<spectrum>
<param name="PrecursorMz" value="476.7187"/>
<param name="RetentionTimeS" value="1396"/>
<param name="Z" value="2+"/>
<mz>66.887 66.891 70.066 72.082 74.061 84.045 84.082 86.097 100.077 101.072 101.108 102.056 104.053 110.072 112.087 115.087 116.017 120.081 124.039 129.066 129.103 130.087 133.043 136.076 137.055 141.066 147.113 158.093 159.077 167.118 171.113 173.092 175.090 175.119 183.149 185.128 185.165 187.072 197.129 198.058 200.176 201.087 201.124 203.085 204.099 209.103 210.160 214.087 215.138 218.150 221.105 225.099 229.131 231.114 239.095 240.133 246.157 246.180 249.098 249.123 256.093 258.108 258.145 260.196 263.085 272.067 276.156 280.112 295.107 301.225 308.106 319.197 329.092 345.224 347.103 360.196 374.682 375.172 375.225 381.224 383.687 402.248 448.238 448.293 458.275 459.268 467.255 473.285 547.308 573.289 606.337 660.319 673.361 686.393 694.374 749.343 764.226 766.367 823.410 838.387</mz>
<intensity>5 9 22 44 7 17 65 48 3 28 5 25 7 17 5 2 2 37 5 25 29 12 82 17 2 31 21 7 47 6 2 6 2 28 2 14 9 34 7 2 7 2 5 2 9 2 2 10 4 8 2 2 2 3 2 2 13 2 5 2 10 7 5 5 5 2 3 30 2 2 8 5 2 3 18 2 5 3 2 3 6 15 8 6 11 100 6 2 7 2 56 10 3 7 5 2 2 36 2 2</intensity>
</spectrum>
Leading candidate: GEC[Carbamidomethyl]FGGVAR - secure, 99%
Modifications: carbamidomethylation on C3
Theoretical neutral mass: 951.4233 Da
Error: -0.4 ppm
Matched intensity: 47%
Cleavages seen: 7 of 8
Protein match: 5'-Nucleotidase domain protein (Pden_2882, A1B622)
Protein positions: 55-63
Species: Paracoccus denitrificans
Neutral mass: 951.423 Da
Interpreted peaks: 175.119 (y1), 246.157 (y2), 345.224 (y3), 402.248 (y4), 459.268 (y5), 606.337 (y6), 766.367 (y7), 383.687 (y7++), 187.072 (b2), 347.103 (b3), 158.093 (y1-NH3), 229.131 (y2-NH3), 749.343 (y7-NH3), 375.172 (y7-NH3++), 329.092 (b3-H2O), 159.077 (a2), 72.082 (Imm-V), 84.045 (Imm-E-H2O), 102.056 (Imm-E), 112.087 (Imm-R-NH3), 120.081 (Imm-F), 133.043 (Imm-C(cam))
Likely interfering peptide: GAEFVETAK [z=2] - 129.066 (b2), 147.113 (y1), 218.150 (y2), 258.108 (b3), 319.197 (y3), 448.238 (y4), 547.308 (y5), 694.374 (y6)

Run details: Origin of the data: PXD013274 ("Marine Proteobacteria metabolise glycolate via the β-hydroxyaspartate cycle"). The sample originates from Paracoccus denitrificans PD1222. The study asks how marine Proteobacteria assimilate glyoxylate derived from glycolate, and proposes the β-hydroxyaspartate cycle. The proteome of Paracoccus denitrificans grown on glycolate was compared with growth on succinate, with four replicate cultures per carbon source. Conditions of this sample: strain: PD1222; material: cells; time: mid-exponential phase; extract: SDS lysate, tryptic peptides (SP3). The enzyme used for digestion was trypsin. Note that the instrument was Q Exactive.